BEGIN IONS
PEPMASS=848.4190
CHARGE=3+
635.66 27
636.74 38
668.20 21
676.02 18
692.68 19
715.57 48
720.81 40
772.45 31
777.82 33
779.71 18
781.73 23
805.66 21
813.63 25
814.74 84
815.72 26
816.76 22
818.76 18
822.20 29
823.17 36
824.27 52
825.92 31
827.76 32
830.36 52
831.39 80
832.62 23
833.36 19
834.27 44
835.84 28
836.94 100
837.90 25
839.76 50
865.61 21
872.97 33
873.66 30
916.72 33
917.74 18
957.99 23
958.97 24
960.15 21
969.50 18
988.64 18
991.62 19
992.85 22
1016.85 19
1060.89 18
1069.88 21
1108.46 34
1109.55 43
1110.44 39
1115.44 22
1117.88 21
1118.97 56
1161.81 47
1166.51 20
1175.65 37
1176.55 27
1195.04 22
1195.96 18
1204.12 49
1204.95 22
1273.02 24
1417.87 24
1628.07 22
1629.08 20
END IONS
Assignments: nothing assigned
Shortlist: no peptide assigned
Measured neutral mass: 2542.235 Da

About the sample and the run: The sample comes from Selaginella moellendorffii. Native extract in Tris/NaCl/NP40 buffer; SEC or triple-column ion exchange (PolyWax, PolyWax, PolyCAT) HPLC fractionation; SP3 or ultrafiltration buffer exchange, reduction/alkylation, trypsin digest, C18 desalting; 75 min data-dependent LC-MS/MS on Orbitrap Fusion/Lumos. Conditions of this sample: run type: fraction series; material: green tissue; extract: native protein extract, size exclusion chromatography; fraction: SEC fraction 26. Proteins were subjected to digestion with trypsin. The instrument in this experiment was Orbitrap Fusion Lumos. MS2 resolution: low (0.5 m/z tolerance).